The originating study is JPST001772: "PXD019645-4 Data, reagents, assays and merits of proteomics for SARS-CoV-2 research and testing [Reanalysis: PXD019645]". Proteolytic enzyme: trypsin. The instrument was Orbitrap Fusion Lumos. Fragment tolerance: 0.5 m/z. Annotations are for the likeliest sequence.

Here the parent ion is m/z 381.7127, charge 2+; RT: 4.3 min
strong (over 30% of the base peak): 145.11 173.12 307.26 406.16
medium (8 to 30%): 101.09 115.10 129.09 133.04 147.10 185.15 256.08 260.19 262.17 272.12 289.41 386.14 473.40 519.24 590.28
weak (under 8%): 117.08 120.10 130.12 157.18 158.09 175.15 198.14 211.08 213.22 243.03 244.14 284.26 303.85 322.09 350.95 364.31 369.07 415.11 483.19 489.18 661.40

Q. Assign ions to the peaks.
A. 147.10 y1, 307.26 y2, 406.16 y3, 519.24 y4, 260.19 y4^2, 590.28 y5, 661.40 y6, 173.12 b2, 244.14 b3, 129.09 y1-H2O, 145.11 a2

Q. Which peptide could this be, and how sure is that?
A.
- TAALVC(+57.02)K - very high

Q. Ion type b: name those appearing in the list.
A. b2 and b3.